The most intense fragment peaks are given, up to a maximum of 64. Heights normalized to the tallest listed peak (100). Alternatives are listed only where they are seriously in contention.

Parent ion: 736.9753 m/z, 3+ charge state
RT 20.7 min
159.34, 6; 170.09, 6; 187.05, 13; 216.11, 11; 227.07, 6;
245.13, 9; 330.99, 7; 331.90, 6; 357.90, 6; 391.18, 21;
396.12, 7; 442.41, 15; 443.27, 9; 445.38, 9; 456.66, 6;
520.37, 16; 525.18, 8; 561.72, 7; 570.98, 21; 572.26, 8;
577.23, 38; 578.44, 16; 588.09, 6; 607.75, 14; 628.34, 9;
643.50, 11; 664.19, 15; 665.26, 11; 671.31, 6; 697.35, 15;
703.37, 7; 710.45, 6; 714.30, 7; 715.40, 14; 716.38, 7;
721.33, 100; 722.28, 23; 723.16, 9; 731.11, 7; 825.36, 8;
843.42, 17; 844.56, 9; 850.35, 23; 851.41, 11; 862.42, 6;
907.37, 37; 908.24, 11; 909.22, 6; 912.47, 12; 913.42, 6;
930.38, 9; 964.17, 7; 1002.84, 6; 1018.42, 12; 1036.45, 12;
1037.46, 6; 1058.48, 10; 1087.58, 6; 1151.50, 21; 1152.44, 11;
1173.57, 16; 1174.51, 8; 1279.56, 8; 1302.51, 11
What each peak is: y3+ (391.18); y4+ (520.37); y5+ (577.23); y6+ (664.19); y7+ (721.33); y8+ (850.35); y9+ (907.37); y10+ (1036.45); y11+ (1151.50); y12+ (1279.56); b6+ (628.34); b7+ (715.40); b8+ (843.42); b9+ (930.38); b10+ (1058.48); b11+ (1173.57); b12+ (1302.51); y7-H2O+ (703.37); b7-H2O+ (697.35); b8-H2O+ (825.36); b9-H2O+ (912.47); b13-H2O++ (671.31); parent-H2O+++ (731.11); b7+ iso1 (716.38); y7+ iso1 (722.28); b8+ iso1 (844.56); y8+ iso1 (851.41); y9+ iso1 (908.24); y10+ iso1 (1037.46); y11+ iso1 (1152.44); b11+ iso1 (1174.51)
Putative peptide: (ac)-KGDVEGSQSQDEGEGSGESER
Probability: 0.75

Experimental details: The study covers Homo sapiens and Mus musculus. Sample conditions: extract: in-gel tryptic digest. Digestion was done with trypsin. Note that the data were acquired on Orbitrap Fusion Lumos with HCD fragmentation. Low-resolution MS/MS; allow 0.5 m/z on fragment masses.